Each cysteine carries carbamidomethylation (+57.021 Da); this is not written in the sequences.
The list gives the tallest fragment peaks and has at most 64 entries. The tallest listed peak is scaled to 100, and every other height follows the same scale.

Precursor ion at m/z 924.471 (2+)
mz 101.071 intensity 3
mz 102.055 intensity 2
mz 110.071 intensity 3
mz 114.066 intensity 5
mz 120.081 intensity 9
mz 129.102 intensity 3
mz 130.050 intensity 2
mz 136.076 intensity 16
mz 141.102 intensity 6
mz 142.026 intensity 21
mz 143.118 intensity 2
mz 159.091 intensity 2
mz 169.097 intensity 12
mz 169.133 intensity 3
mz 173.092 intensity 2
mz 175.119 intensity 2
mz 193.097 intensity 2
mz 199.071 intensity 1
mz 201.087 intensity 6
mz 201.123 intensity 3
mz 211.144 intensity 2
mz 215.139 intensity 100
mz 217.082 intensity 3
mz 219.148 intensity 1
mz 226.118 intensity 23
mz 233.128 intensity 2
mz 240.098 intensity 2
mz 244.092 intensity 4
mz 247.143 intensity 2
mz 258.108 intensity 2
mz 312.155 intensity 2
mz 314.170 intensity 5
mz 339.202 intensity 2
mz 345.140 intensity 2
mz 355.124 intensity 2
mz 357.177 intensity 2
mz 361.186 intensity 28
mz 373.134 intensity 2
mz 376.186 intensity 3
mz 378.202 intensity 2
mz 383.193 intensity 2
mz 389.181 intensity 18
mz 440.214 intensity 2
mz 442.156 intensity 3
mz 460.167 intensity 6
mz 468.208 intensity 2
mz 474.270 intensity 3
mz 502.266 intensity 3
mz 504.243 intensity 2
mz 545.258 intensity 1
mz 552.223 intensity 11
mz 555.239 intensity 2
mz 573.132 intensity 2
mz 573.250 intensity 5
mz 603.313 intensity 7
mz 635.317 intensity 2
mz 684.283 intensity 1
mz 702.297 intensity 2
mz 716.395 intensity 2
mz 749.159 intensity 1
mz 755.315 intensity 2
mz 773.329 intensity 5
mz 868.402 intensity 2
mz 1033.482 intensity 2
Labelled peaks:
* 215.139 = y2 +PV
* 378.202 = y3 +Y
* 603.313 = y6 +PAG
* 716.395 = y7 +I
* 201.087 = b2 +AE
* 314.170 = b3 +L
* 773.329 = b7
* 1033.482 = b9 +IF
* 383.193 = b4-H2O
* 755.315 = b7-H2O
* 868.402 = b8-H2O
* 173.092 = a2
* 141.102 = int PA-CO
* 169.097 = int PA
* 199.071 = int SE-H2O
* 201.123 = int LS
* 211.144 = int IP
* 217.082 = int SE
* 219.148 = int FV-CO
* 226.118 = int PAG
* 240.098 = int EQ-H2O
* 244.092 = int QD
* 247.143 = int FV
* 258.108 = int EQ
* 339.202 = int IPAG
* 345.140 = int SEQ
* 355.124 = int EQD-H2O
* 357.177 = int QDI
* 373.134 = int EQD
* 376.186 = int DIF
* 389.181 = int PAGY
* 460.167 = int SEQD
* 504.243 = int QDIF
* 101.071 = imm. Q
* 102.055 = imm. E
* 120.081 = imm. F
* 136.076 = imm. Y
Peptide call: AELSEQDIFVIPAGYPV - 99%
PTMs: none
Elemental formula: C86H130N18O27
Intensity explained: 70%
Cleavages seen: 8 of 16
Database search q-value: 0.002
Precursor neutral mass: 1846.927 Da
Peptide ends: one end was not made by the enzyme

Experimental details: The digesting enzyme was trypsin.